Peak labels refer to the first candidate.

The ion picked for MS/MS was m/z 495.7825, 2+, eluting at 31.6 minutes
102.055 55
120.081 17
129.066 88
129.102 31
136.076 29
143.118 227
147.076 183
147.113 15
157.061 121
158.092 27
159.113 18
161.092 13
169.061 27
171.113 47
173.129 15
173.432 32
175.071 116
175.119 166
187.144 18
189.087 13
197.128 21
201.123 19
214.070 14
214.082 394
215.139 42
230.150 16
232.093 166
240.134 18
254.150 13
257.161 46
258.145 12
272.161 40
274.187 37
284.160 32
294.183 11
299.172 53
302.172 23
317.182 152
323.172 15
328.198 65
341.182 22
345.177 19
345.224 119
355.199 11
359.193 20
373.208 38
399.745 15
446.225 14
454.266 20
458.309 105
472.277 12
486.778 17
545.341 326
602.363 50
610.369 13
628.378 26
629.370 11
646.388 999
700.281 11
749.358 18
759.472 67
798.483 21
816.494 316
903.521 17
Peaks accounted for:
m/z 143.12: internal GI-28
m/z 147.08: a2
m/z 157.06: b2-18
m/z 158.09: y1-17
m/z 161.09: internal TS-28
m/z 171.11: internal GI
m/z 173.13: internal SI-28
m/z 175.07: b2
m/z 175.12: y1
m/z 187.14: internal IT-28
m/z 189.09: internal TS
m/z 197.13: internal IT-18
m/z 201.12: internal SI
m/z 214.08: b3-18
m/z 215.14: internal IT
m/z 232.09: b3
m/z 240.13: internal SGI-18
m/z 254.15: internal GIT-18
m/z 257.16: y2-17
m/z 258.15: internal SGI
m/z 272.16: internal GIT
m/z 274.19: y2
m/z 284.16: internal ITS-18
m/z 302.17: internal ITS
m/z 317.18: a4
m/z 328.20: y3-17
m/z 345.18: b4
m/z 345.22: y3
m/z 359.19: internal SGIT
m/z 373.21: internal TSIA
m/z 399.75: y8-18^2
m/z 446.23: b5
m/z 458.31: y4
m/z 486.78: prec-18^2
m/z 545.34: y5
m/z 628.38: y6-18
m/z 646.39: y6
m/z 759.47: y7
m/z 798.48: y8-18
m/z 816.49: y8
m/z 903.52: y9
Peptide: SSGITSIAVR
Est. probability: 0.99
Also possible: none in contention
PTMs: none; Chemical formula: C41H75N13O15; Calculated monoisotopic mass: 989.5506 Da; Share of listed intensity explained: 88%; Backbone bonds with an ion: 9 of 9; Protein's organism: Beta vulgaris; Neutral mass: 989.550 Da

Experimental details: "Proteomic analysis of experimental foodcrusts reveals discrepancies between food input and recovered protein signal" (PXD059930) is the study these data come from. Foodcrust extracted in 6 M GuHCl, reduced/alkylated (TCEP/CAA), SP3 bead clean-up, trypsin digestion, C18 ZipTip desalting; nanoLC C18 on Orbitrap Fusion, positive mode DDA top12, HCD. The digest was prepared with trypsin. Measured on Orbitrap Fusion (HCD).